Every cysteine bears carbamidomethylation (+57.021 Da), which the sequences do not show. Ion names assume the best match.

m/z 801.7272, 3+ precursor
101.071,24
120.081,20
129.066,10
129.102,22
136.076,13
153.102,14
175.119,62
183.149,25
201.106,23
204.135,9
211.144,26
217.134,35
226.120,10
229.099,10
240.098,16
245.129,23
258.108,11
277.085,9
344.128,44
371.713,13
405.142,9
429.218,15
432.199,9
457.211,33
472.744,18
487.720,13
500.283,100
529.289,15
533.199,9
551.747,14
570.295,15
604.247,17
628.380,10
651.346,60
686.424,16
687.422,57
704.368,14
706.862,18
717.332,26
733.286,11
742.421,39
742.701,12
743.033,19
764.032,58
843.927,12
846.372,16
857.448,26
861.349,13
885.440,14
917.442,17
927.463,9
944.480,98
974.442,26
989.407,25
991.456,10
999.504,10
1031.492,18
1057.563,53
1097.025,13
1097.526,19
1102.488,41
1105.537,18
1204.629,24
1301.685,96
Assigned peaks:
y(1)+: 175.119
y(4)+: 500.283
y(5)+: 628.380
y(6)+: 742.421
y(6)++: 371.713
y(7)+: 857.448
y(8)+: 944.480
y(8)++: 472.744
y(9)+: 1057.563
y(9)++: 529.289
y(10)+: 1204.629
y(11)+: 1301.685
y(11)++: 651.346
y(14)++: 843.927
y(15)++: 917.442
y(17)++: 1031.492
y(18)++: 1097.025
y(19)+++: 764.032
b(2)+: 211.144
b(4)+: 457.211
b(5)+: 570.295
b(6)+: 717.332
b(7)+: 846.372
b(9)+: 1102.488
y(12)-NH3++: 706.862
y(15)-CH4SO++: 885.440
y(17)-CH4SO++: 999.504
a(2)+: 183.149
a(4)+: 429.218
int PM-CO: 201.106
int PF-CO: 217.134
int QP: 226.120
int PM: 229.099
int EQ-H2O: 240.098
int PF: 245.129
int EQ: 258.108
int M(ox)E: 277.085
int PMD: 344.128
int M(ox)EQ: 405.142
int M(ox)EQQ: 533.199
int PMDIM(ox): 604.247
int PMDIM(ox)E: 733.286
imm. Q: 101.071
imm. F: 120.081
y(18)++ iso1: 1097.526
Suggested sequence: IPMDIM(ox)EQQPFLSDNKPLDR (high)
PTMs: oxidation on M6
Precursor mass error: -0.5 ppm
Explained intensity: 80%
Backbone bonds with an ion: 16 of 19
From protein: Electrogenic sodium bicarbonate cotransporter 1 (Slc4a4, O88343)
Residues: 1047-1066
Taxon: Mus musculus
Precursor neutral mass: 2402.160 Da
Residues the ladder does not order: P17-D19

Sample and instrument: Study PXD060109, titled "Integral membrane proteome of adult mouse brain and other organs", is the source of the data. Source organism: Mus musculus. Digestion: trypsin.